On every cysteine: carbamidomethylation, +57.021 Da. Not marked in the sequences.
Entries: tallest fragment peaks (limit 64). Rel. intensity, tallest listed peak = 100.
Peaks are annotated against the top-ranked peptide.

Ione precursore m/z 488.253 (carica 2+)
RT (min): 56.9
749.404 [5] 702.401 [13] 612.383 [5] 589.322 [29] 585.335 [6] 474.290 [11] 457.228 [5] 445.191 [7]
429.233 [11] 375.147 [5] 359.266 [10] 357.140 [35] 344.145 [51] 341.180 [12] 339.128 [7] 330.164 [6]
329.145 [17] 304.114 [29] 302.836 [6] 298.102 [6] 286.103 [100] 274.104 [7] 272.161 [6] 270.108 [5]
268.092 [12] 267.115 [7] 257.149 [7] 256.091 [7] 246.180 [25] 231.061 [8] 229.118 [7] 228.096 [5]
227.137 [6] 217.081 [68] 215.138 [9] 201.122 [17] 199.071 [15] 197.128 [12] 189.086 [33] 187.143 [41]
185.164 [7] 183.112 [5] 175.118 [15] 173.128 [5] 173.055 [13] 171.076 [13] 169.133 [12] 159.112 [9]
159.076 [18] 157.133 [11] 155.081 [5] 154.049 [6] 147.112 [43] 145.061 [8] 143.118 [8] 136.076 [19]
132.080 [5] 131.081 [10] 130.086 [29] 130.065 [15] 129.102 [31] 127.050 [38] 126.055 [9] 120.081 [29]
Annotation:
- y1, 147.112
- y2, 246.180
- y3, 359.266
- y4, 474.290
- y5, 589.322
- y6, 702.401
- b2, 173.055
- b3, 274.104
- y1-H2O, 129.102
- y1-NH3, 130.086
- b3-H2O, 256.091
- a2, 145.061
Assignment: GDTLDDLVK
Certainty: 99%
Molecular formula: C41H70N10O17
Source protein: phosphoenolpyruvate--glycerone phosphotransferase (dhaK, B4EW90)
Measured neutral mass: 974.491 Da
Stretches of unproven order: G1-D2

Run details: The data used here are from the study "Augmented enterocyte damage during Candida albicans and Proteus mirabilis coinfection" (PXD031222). Species listed for the study: Candida albicans and Proteus mirabilis HI4320. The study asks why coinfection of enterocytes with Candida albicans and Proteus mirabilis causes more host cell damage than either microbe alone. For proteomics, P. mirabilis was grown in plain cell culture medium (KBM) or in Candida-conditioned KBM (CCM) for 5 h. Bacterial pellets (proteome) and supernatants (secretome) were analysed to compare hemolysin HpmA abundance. Conditions of this sample: strain: HI4320; medium: KBM cell culture medium; treatment: none (unconditioned medium); time: 5 h. Cleaved with trypsin. The instrument was Q Exactive HF.